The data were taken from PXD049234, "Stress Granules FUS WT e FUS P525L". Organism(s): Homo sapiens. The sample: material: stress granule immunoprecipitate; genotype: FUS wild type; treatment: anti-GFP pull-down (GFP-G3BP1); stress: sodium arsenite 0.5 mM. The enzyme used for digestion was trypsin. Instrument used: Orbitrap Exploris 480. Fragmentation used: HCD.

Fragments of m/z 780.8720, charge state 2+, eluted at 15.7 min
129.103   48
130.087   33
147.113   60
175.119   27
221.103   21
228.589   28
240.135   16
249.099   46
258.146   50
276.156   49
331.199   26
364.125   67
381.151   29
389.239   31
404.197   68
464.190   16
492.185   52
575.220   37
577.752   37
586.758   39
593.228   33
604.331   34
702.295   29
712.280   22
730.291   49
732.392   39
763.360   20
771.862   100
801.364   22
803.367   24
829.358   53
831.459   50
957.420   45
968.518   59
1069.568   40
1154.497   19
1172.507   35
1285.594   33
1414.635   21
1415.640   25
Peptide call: [Gln->pyro-Glu]-QHDQTHVQSQLEK [99%]
Mods: cyclisation to pyroglutamate on the N-terminus | Formula: C65H101N21O24 | Share of listed intensity explained: 86% | Backbone bonds with an ion: 10 of 12 | From protein: Centrosomal protein of 57 kDa (CEP57, Q86XR8) | Residues: 176-188 | Species: Homo sapiens | Precursor neutral mass: 1559.729 Da
Assigned peaks: p-18^2 = 771.862; b3 = 364.125; y1 = 147.113; y8 = 968.518; b7 = 829.358; b4 = 492.185; y2-18 = 258.146; y7 = 831.459; y2 = 276.156; b6 = 730.291; y1-18 = 129.103; b2 = 249.099; b8 = 957.420; y9 = 1069.568; y6 = 732.392; b10^2 = 586.758; b5-18 = 575.220; b10-18^2 = 577.752; b10 = 1172.507; y5 = 604.331; y1-17 = 130.087; b11 = 1285.594; b5 = 593.228; y3 = 389.239; int. HDQ = 381.151; a6 = 702.295; b12 isotope = 1415.640; b6-18 = 712.280; a7 = 801.364; b12 = 1414.635; a2 = 221.103; b10-18 = 1154.497; a4 = 464.190